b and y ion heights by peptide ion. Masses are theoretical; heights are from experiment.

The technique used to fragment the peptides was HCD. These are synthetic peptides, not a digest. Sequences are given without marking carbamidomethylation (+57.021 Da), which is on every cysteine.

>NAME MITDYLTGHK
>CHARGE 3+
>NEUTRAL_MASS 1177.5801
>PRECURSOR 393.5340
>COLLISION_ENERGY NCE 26
m/z (Th)	INTENSITY	assignment
147.1128	8	y1
221.6241	9	y4 2+
245.1318	23	b2
278.1661	4	y5 2+
284.1717	13	y2
341.1932	24	y3
346.1795	3	b3
359.6978	18	y6 2+
417.2112	12	y7 2+
442.2408	100	y4
461.2065	17	b4
467.7351	76	y8 2+
524.2771	32	y9 2+
555.3250	36	y5
624.2698	10	b5
718.3882	47	y6
833.4152	39	y7
934.4629	27	y8

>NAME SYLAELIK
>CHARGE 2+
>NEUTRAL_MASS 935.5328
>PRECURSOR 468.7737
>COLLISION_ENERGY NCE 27
m/z (Th)	INTENSITY	assignment
147.1128	4	y1
251.1026	37	b2
260.1969	6	y2
343.7260	3	y6 2+
364.1867	4	b3
373.2809	5	y3
425.2577	2	y7 2+
502.3235	6	y4
573.3607	41	y5
686.4447	100	y6
849.5081	3	y7

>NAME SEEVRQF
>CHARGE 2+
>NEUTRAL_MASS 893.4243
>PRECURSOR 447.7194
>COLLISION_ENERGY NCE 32
m/z (Th)	INTENSITY	assignment
217.0819	40	b2
346.1245	9	b3
450.2459	32	y3
549.3143	46	y4
678.3569	100	y5
729.3526	3	b6
807.3995	5	y6

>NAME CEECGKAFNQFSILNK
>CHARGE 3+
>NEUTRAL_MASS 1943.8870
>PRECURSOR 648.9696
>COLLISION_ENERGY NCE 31
m/z (Th)	INTENSITY	assignment
147.1128	83	y1
261.1557	77	y2
290.0805	100	b2
374.2398	48	y3
419.1231	59	b3
487.3239	27	y4
574.3559	85	y5
612.7422	15	b10 2+
683.8775	18	y12 2+
721.4243	71	y6
763.8928	39	y13 2+
828.4141	65	y14 2+
835.3073	13	b7
963.5258	37	y8
1181.6313	18	y10

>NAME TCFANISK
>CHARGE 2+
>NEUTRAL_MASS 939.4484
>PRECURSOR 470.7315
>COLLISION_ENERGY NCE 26
m/z (Th)	INTENSITY	assignment
147.1128	4	y1
234.1448	12	y2
262.0856	41	b2
347.2289	5	y3
409.1540	3	b3
420.2076	22	y7 2+
461.2718	8	y4
532.3090	27	y5
594.2341	2	b5
679.3774	100	y6
707.3181	2	b6
839.4080	11	y7